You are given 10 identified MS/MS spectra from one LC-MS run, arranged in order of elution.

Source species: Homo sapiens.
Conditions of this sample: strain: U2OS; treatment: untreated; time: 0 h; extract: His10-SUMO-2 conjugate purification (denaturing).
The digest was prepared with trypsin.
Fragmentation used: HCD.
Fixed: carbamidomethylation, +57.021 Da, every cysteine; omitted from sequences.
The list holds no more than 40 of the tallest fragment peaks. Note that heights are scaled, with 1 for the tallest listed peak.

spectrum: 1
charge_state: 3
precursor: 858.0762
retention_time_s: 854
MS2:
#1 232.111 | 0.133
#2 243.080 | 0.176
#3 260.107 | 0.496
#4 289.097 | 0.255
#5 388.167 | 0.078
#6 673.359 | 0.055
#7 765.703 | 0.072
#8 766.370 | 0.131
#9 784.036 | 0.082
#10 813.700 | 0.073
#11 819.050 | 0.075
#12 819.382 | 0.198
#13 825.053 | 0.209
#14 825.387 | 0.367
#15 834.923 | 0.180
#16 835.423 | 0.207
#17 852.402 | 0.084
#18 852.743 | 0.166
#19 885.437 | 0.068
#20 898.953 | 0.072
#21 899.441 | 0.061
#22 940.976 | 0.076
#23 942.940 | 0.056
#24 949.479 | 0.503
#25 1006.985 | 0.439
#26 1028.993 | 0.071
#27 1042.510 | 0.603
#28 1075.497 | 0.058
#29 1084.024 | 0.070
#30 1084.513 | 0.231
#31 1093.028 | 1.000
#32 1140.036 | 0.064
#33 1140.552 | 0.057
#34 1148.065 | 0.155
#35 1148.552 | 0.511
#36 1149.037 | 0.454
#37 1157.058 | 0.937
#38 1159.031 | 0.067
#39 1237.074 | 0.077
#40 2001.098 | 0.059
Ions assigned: a2 = 232.11; b2 = 260.11; int CQ = 289.10; b3 = 388.17; y11++ = 673.36; y21+++ = 825.05; y21+++ isotope = 825.39; y14++ = 834.92; y14++ isotope = 835.42; parent-NH3+++ = 852.40; parent-NH3+++ isotope = 852.74; y15++ = 898.95; y16++ = 949.48; y17++ = 1006.99; y18++ = 1042.51; y19-H2O++ = 1084.02; y19-NH3++ = 1084.51; y19++ = 1093.03; y20-H2O++ = 1148.07; y20-NH3++ = 1148.55; y20++ = 1157.06; y21++ = 1237.07
Interpretation: VCQTADTQGHEHQTTRRSFNAK
Estimated probability: 0.90
Mass error: +2.8 ppm

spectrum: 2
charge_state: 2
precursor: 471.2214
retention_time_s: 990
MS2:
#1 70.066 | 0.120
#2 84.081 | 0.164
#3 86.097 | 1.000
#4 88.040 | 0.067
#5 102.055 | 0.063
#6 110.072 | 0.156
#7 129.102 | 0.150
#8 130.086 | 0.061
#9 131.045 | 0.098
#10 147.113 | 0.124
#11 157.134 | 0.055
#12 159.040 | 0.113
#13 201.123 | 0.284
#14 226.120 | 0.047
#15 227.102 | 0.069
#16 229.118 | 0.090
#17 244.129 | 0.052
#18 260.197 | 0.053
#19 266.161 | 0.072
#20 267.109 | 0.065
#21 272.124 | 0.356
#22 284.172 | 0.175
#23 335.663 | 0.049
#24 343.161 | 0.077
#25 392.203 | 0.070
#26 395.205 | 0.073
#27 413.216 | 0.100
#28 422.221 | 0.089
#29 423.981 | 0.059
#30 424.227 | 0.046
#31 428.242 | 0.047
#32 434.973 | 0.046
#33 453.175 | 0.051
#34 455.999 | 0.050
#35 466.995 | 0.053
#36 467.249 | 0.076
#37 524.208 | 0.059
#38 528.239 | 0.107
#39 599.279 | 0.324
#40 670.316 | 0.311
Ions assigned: Imm-K-NH3 = 84.08; Imm-L/I = 86.10; Imm-D = 88.04; Imm-E = 102.06; Imm-H = 110.07; y1-H2O = 129.10; y1-NH3 = 130.09; a1 = 131.05; y1 = 147.11; b1 = 159.04; a2 = 244.13; y2-H2O = 266.16; int EH = 267.11; b2 = 272.12; y2 = 284.17; y6++ = 335.66; b3 = 343.16; y7++ = 392.20; y3-H2O = 395.21; y3 = 413.22; int ADEH = 453.18; y4 = 528.24; y5 = 599.28; y6 = 670.32
Interpretation: (+43.01)-DLAADEHK
Estimated probability: 0.99
Mass error: +3.4 ppm

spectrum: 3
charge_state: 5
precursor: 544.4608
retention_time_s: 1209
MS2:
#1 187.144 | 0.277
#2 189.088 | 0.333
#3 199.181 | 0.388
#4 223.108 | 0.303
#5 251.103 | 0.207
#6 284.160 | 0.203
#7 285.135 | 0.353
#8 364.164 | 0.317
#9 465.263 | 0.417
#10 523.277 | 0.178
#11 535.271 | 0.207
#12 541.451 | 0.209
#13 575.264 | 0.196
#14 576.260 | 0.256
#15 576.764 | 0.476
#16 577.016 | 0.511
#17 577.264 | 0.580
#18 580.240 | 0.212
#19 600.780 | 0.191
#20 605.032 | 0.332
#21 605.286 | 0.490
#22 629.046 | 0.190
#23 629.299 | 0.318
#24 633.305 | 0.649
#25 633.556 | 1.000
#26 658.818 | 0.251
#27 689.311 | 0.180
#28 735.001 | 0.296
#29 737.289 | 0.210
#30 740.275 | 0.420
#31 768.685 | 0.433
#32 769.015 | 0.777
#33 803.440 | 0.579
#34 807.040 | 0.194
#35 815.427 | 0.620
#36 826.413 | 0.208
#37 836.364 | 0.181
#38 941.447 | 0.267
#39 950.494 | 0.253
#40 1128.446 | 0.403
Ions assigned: b2 = 189.09; b3-H2O = 284.16; y3 = 364.16; y5 = 580.24; y17+++ = 689.31; y18+++ = 735.00; y6 = 740.28; y19+++ = 768.69; y19+++ isotope = 769.02; y9 = 1128.45
Interpretation: STLITHQRTHTGEKPYQCSECGK
Estimated probability: 0.90
Mass error: +1.0 ppm

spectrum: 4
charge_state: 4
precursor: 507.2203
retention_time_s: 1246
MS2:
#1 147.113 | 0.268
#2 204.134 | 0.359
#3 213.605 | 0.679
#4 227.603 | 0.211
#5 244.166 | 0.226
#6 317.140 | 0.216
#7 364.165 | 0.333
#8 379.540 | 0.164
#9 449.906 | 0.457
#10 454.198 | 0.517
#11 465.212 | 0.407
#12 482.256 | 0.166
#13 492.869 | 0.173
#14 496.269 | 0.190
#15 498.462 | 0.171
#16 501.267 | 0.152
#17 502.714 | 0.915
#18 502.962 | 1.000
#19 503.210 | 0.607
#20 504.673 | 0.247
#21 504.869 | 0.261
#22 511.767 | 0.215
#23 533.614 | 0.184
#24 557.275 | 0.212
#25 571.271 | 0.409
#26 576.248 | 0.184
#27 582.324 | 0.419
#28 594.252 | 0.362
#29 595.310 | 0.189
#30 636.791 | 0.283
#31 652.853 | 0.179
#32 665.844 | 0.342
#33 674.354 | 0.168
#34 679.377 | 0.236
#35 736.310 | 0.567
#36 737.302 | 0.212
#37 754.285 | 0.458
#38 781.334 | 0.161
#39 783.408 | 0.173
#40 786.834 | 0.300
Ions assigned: y1 = 147.11; y2 = 204.13; b3++ = 227.60; b2 = 317.14; y3 = 364.17; b3 = 454.20; y4 = 465.21; parent-H2O++++ = 502.71; parent-NH3++++ = 502.96; parent-NH3++++ isotope = 503.21; b9++ = 571.27; y5-H2O = 576.25; y5 = 594.25; b10++ = 636.79; y12++ = 736.31; y6 = 754.29; b12++ = 781.33; y13++ = 786.83
Interpretation: RCHTGERPFMCETCGK
Estimated probability: 0.99
Mass error: +4.1 ppm

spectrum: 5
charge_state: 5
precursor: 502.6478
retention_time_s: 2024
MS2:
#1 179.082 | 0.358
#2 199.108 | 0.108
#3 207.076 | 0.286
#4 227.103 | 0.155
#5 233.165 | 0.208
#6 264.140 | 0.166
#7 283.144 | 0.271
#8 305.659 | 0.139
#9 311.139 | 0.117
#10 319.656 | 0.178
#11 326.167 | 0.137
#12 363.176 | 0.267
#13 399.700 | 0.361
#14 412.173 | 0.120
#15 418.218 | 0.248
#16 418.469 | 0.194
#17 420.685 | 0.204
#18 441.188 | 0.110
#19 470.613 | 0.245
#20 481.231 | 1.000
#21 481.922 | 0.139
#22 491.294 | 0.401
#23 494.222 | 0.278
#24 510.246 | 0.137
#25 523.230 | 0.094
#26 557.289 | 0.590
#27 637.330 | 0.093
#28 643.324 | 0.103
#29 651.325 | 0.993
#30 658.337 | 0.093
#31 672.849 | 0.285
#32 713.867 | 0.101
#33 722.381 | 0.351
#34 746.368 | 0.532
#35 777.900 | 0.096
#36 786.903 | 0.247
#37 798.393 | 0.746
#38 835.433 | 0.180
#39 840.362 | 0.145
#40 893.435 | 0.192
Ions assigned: b5-NH3++ = 311.14; b5++ = 319.66; y8+++ = 326.17; b3 = 363.18; b7-NH3++ = 412.17; b7++ = 420.69; y13+++ = 481.92; b4 = 510.25; y15+++ = 557.29; y11++ = 637.33; y12++ = 672.85; y13-NH3++ = 713.87; y13++ = 722.38; y14-H2O++ = 777.90; y14++ = 786.90; y15++ = 835.43; b7 = 840.36
Interpretation: PQHFQSDPEVASLPRRDGDTEK
Estimated probability: 0.90
Mass error: +1.3 ppm

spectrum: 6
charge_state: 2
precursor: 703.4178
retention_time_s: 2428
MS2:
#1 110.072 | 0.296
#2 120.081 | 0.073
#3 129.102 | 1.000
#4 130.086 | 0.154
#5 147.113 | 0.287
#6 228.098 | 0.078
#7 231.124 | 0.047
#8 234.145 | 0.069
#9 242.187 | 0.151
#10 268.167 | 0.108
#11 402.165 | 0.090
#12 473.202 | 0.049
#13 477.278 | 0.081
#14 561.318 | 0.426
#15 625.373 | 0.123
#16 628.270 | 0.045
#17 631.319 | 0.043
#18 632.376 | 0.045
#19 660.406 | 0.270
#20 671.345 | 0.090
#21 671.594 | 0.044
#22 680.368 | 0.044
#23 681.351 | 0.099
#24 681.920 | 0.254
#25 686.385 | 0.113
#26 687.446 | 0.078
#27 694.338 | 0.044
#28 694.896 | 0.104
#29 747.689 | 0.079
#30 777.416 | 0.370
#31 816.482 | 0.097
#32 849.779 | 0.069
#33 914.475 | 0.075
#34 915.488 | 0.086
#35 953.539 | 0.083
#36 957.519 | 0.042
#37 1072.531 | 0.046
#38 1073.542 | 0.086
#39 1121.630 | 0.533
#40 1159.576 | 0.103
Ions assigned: Imm-H = 110.07; a1 = 129.10; y1-NH3 = 130.09; y1 = 147.11; b2-NH3 = 268.17; y9++ = 477.28; y11++ = 561.32; y12++ = 625.37; y7 = 687.45; parent-NH3++ = 694.90; y8 = 816.48; y9 = 953.54; y11 = 1121.63
Interpretation: (+43.01)-LKPAHEGLVATVK
Estimated probability: 0.90
Mass error: +8.6 ppm

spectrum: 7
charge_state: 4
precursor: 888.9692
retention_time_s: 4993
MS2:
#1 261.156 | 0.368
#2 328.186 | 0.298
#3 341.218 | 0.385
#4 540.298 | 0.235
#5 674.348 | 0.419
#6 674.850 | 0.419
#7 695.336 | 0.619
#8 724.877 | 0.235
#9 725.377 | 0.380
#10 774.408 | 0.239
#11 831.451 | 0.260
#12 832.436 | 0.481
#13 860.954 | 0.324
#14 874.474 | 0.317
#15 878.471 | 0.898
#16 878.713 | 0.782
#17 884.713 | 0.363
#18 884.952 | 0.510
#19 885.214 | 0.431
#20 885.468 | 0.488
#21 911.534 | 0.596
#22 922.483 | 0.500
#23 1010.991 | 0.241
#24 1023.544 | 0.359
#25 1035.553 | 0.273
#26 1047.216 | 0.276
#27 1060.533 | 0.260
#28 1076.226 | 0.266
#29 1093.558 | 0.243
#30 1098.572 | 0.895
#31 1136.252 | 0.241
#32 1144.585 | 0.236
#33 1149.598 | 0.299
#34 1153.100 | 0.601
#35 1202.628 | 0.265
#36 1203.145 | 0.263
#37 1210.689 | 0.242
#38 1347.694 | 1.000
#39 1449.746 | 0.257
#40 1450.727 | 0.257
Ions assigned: y2 = 261.16; int LIN = 341.22; y9++ = 540.30; parent-NH3++++ = 884.71; b9 = 922.48; b10 = 1035.55; y28+++ = 1047.22; y29+++ = 1076.23; b31+++ = 1136.25; y20-NH3++ = 1144.59; b11 = 1149.60; y20++ = 1153.10; y21++ = 1202.63; y12 = 1450.73
Interpretation: (+43.01)-ALVSHNGSLINVGSLLQRAEQQDSGRLYLENK
Estimated probability: 0.90
Mass error: +0.9 ppm

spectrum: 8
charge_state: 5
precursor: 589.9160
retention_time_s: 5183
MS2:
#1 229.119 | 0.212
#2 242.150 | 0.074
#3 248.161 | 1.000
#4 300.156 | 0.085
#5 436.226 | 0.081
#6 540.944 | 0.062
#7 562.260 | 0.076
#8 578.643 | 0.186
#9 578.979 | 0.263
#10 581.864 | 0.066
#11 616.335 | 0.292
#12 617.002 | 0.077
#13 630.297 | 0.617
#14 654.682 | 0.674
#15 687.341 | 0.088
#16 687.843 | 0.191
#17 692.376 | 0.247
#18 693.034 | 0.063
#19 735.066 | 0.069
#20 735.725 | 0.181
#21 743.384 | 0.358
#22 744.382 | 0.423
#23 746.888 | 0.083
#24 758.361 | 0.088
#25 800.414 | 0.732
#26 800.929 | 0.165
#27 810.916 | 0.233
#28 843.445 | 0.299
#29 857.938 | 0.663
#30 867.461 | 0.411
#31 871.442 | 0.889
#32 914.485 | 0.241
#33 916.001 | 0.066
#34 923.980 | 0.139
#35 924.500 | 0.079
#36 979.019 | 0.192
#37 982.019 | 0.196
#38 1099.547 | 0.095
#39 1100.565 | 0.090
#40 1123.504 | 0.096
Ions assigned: int LD = 229.12; int LQ = 242.15; y2 = 248.16; int ELG = 300.16; b8++ = 436.23; y14+++ = 540.94; y15+++ = 578.64; y15+++ isotope = 578.98; y16+++ = 616.34; b5 = 630.30; y17+++ = 654.68; y18+++ = 692.38; y20+++ = 735.07; b6 = 743.38; y13++ = 746.89; b7 = 800.41; y14++ = 810.92; a8 = 843.45; y15++ = 867.46; b8 = 871.44; b10 = 1099.55
Interpretation: GRWTELGALDILQMLGRAGRPQYDTK
Estimated probability: 0.90
Mass error: +3.2 ppm

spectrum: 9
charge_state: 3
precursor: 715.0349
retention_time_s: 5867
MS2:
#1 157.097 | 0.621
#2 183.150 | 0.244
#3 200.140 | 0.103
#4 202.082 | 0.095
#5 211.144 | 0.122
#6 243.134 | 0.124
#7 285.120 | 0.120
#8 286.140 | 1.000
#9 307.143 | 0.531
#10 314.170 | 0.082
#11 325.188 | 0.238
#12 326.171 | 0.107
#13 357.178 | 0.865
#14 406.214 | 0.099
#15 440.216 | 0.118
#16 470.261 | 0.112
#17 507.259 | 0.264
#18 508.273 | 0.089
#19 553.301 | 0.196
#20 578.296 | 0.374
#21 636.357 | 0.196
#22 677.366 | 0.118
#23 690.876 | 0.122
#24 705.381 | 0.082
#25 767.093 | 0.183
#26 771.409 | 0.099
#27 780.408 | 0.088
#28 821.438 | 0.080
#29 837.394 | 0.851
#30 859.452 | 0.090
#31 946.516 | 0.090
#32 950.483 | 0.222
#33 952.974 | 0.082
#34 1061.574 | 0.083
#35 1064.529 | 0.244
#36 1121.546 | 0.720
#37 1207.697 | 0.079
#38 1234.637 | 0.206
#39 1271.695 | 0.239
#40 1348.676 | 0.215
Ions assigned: b1 = 157.10; int PL-CO = 183.15; int PL = 211.14; b2 = 286.14; y2 = 307.14; int EAI = 314.17; int PLN = 325.19; int IDP = 326.17; b3 = 357.18; y3 = 406.21; int DPLN = 440.22; b4 = 470.26; y4 = 507.26; y5 = 578.30; y6 = 677.37; y7 = 837.39; y8 = 950.48; b10-H2O = 1061.57; y9 = 1064.53; y10 = 1121.55; y11 = 1234.64; y12 = 1348.68
Interpretation: (+43.01)-LEAIDPLNLGNICVATVCK
Estimated probability: 0.99
Mass error: +0.7 ppm

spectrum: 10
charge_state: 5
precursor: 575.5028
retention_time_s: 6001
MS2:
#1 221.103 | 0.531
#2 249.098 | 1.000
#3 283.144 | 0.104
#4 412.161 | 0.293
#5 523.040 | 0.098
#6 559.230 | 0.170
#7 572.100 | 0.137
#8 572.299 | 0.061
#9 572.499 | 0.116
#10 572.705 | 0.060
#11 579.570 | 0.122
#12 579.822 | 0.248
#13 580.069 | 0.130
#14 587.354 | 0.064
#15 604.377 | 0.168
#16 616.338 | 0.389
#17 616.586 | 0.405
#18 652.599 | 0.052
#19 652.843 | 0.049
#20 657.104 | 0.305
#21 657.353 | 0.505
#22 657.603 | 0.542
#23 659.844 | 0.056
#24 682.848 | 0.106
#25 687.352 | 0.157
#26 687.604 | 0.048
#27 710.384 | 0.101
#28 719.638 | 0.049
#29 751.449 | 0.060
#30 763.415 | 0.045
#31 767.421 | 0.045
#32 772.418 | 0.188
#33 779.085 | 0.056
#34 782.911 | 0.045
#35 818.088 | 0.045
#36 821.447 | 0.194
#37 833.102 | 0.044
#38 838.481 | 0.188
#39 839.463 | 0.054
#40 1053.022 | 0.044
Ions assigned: a2 = 221.10; b2 = 249.10; b3 = 412.16; b4 = 559.23; parent-NH3^5 = 572.10; parent-NH3^5 isotope = 572.30; parent-NH3^5 2nd isotope = 572.50; parent-NH3^5 3rd isotope = 572.71; y5-NH3 = 587.35; y5 = 604.38; y6 = 751.45; y19+++ = 772.42; y20+++ = 821.45; y7 = 838.48; b17-H2O++ = 1053.02
Interpretation: (-17.03)-QHYFIDRDGEIFRYVLSFLRTSK
Estimated probability: 0.90
Mass error: +4.0 ppm